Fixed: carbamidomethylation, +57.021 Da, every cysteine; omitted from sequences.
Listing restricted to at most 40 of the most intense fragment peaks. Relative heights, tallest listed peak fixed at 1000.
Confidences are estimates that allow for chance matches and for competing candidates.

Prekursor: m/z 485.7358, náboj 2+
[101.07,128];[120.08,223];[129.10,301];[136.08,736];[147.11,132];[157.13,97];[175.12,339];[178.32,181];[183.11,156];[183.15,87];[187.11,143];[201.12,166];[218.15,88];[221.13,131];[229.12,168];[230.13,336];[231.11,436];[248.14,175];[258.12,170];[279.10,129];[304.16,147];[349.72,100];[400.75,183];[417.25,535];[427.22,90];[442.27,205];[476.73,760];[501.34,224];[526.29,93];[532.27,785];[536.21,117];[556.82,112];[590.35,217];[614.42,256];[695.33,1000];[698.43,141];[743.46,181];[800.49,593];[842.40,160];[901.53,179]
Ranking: {"QFYDLER": "99%"}
PTMs: none
Monoisotopic mass: 969.4556 Da
Precursor mass error: +1.5 ppm
Matched intensity: 55%
Bonds covered: 6 of 6
Measured neutral mass: 969.457 Da
Fragment matches: 175.12 is y1+ | 304.16 is y2+ | 417.25 is y3+ | 532.27 is y4+ | 695.33 is y5+ | 842.40 is y6+ | 258.12 is b2-H2O+ | 536.21 is b4-H2O+ | 101.07 is a1+ | 248.14 is a2+ | 476.73 is p-H2O++ | 201.12 is DL-CO internal | 229.12 is DL internal | 279.10 is YD internal | 120.08 is imm(F) | 136.08 is imm(Y)

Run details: Peptides were generated by digestion with trypsin. These are HCD spectra.